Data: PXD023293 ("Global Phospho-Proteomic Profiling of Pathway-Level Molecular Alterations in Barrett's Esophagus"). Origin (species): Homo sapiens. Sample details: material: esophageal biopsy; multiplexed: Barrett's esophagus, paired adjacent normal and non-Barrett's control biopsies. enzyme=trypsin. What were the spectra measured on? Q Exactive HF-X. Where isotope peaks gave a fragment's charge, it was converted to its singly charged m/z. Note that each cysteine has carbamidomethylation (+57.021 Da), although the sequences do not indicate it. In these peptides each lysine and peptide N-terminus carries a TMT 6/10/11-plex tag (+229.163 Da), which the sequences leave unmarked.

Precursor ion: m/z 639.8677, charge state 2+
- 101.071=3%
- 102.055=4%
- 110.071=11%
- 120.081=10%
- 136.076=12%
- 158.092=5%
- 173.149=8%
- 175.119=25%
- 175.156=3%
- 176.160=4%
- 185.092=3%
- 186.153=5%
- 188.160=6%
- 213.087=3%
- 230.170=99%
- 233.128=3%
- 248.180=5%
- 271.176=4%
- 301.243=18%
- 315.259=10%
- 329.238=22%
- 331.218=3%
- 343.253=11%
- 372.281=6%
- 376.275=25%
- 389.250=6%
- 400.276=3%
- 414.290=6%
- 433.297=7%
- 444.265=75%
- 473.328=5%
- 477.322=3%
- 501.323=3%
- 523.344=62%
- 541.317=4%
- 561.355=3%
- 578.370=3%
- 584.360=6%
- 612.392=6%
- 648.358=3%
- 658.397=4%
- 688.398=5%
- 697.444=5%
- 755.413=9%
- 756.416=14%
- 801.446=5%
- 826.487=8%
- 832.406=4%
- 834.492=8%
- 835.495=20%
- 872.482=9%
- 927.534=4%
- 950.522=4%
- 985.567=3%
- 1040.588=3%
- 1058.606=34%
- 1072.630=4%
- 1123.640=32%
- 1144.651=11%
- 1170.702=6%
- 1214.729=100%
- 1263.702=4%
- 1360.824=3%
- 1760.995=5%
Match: LASM[+15.9949]LETLR 90%
Calculated mass: 1277.7216 Da
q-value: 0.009
Protein: Caveolae-associated protein 3 (CAVIN3, Q969G5)
Residues: 32-40
Taxon: Homo sapiens
Peak labels: y1 175.119, y3 389.250, b1 343.253, b2 414.290, b3 501.323, b4 648.358, y1-NH3 158.092, y2-NH3 271.176, y7-CH4SO 801.446, y8-CH4SO 872.482, b4-CH4SO 584.360, b5-CH4SO 697.444, b6-CH4SO 826.487, b7-CH4SO 927.534, a1 315.259, a3 473.328, E immonium 102.055, whole tag 230.170